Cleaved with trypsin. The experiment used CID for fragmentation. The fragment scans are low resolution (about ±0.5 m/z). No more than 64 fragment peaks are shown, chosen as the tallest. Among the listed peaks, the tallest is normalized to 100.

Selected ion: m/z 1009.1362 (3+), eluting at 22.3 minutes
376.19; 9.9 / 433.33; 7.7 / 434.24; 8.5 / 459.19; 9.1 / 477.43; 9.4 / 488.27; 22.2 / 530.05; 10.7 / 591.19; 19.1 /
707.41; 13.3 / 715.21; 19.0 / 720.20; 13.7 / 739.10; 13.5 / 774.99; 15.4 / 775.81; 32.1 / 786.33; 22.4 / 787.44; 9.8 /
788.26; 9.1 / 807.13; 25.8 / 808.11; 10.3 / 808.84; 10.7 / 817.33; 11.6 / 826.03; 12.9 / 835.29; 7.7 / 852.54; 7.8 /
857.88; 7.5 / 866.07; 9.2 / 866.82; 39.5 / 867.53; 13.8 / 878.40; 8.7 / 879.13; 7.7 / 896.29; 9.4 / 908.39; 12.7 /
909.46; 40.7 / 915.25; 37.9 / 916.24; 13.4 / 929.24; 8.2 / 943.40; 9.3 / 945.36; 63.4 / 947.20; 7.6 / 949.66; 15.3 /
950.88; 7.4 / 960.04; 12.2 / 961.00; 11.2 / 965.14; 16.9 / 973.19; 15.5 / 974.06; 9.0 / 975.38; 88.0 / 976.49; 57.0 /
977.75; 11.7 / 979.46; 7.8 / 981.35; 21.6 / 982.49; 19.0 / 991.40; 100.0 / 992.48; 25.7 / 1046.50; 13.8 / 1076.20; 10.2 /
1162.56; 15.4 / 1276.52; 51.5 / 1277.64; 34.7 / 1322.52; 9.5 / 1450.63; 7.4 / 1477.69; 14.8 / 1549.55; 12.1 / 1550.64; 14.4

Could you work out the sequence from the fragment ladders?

With a charge of 3+, the precursor at m/z 1009.1362 amounts to 3024.387 Da as a neutral molecule.

Beginning at water plus a proton (19.018), read the y ions from the C-terminus:
y1 376.19: +357.17 = K(+229.16)
y2 477.43: +101.24 = T
y3 591.19: +113.76 = N
y4 720.20: +129.01 = E
y5 807.13: +86.93 = S
y6 878.40: +71.27 = A
y7 975.38: +96.98 = P
y8 1046.50: +71.12 = A
y10 1276.52: +230.02 = possibly D + D, or E + T, or M + V
The whole peptide (MH+) lies 1748.87 above the last y ion, matching a gap of unknown composition

In the b series, reading runs from the N-terminus and begins at a proton (1.007):
b 530.05: +529.04 = possibly H + Y, or N + W, after taking off the terminal +229.16
b 715.21: +185.16 = possibly A + N, or G + Q
b 786.33: +71.12 = A
b 915.25: +128.92 = E
b 1162.56: +247.31 = possibly C(+57.02) + S
b 1322.52: +159.96 = C(+57.02)
b 1450.63: +128.11 = Q
b 1549.55: +98.92 = V

Joining the ladders at b 1549.55 and y 1276.52: 200.33 = possibly A + E, or L/I + S, or T + V

These singly charged ions give only part of the sequence: {529.04}{185.16}AE{247.31}C(cam)QV{200.33}{230.02}APASENTK(tmt).

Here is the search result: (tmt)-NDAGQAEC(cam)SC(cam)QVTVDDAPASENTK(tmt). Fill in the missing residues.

529.04 Da is (tmt)-NDA, whose residues add up to 529.270.
185.16 Da is GQ, whose residues add up to 185.080.
247.31 Da is C(cam)S, whose residues add up to 247.063.
200.33 Da is TV, whose residues add up to 200.116.
230.02 Da is DD, whose residues add up to 230.054.
The peptide's calculated mass is 3024.381 Da.

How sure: high
Ion assignments: y1 = 376.19, b2 or y2-H2O = 459.19, y2 = 477.43, y7²⁺ = 488.27, b3 = 530.05, y3 = 591.19, b5 = 715.21, y4 = 720.20, y12²⁺ = 739.10, b12²⁺ = 775.81, b6 = 786.33, b6 isotope = 787.44, y5 = 807.13, y5 isotope = 808.11, b13²⁺ = 826.03, y14²⁺ = 852.54, y6 = 878.40, b7 = 915.25, b7 isotope = 916.24, y7 = 975.38, y7 isotope = 976.49, b16-H2O²⁺ = 981.35, y8 = 1046.50, b9 = 1162.56, y10 = 1276.52, y10 isotope = 1277.64, b10 = 1322.52, b11 = 1450.63, b12 = 1549.55, b12 isotope = 1550.64